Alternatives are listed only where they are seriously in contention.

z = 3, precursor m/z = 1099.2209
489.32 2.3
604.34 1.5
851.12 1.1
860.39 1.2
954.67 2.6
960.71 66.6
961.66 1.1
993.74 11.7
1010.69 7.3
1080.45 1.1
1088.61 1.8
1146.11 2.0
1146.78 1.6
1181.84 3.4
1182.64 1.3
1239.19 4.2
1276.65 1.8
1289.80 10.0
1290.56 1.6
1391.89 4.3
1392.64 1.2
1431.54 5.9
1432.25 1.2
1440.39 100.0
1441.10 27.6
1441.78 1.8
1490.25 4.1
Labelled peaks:
* 1440.39 = y28++
* 960.71 = y28+++
* 993.74 = y29+++
* 1289.80 = y25++
* 1391.89 = y27++
* 1239.19 = y24++
* 1181.84 = y23++
* 954.67 = y28-H2O+++
* 489.32 = y4
* 1276.65 = b13
Rank 1: AFVVPGFTDADGVGYVAQGEGVLTVIEN[+0.9840]GEKR
Assignment confidence: 0.85
PTMs: deamidation on N28; Theoretical neutral mass: 3294.6408 Da; Bond coverage: 8 of 31; Measured neutral mass: 3294.641 Da

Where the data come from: The proteins were cleaved with trypsin. Fragmentation: CID; instrument: LTQ Orbitrap Velos. MS2 resolution: low (0.5 m/z tolerance).